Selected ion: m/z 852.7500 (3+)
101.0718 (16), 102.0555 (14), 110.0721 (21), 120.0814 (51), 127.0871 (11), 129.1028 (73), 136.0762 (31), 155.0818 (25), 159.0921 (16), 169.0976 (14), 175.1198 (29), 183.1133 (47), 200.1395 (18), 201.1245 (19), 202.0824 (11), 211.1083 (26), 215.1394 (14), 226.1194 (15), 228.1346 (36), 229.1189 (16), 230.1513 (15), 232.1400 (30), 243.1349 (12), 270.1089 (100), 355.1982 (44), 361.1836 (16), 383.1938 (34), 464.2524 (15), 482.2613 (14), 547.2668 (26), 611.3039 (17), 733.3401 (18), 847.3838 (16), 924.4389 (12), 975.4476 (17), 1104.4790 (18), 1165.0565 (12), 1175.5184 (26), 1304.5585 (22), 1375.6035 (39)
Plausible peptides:
1. LN(deam)PGDIVELTKAEAEQNWWEGR: 0.95
Mods: deamidation on N2; Formula: C113H170N30O38; Precursor mass error: -0.4 ppm; Explained intensity: 57%; From protein: Proto-oncogene vav (VAV1, P15498); Protein positions: 619-640; Organism: Homo sapiens; Measured neutral mass: 2555.228 Da
Labelled peaks: 101.07: immonium Q, 102.06: immonium E, 159.09: immonium W, 175.12: y1+, 201.12: a2+, 211.11: b2-H2O+, 229.12: b2+, 232.14: y2+, 270.11: int(N(deam)PG), 355.20: a4+, 361.18: y3+, 383.19: b4+, 482.26: int(PGDIV), 547.27: y4+, 611.30: b6+, 733.34: y5+, 847.38: y6+, 975.45: y7+, 1104.48: y8+, 1175.52: y9+, 1304.56: y10+, 1375.60: y11+

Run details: The sample originates from Homo sapiens. The sample: material: peripheral blood mononuclear cells; treatment: inflammatory stimulation; extract: cytoplasmic protein fraction; method: Q Exactive, shotgun LC-MS/MS. The digestion used trypsin. The data were collected using HCD fragmentation.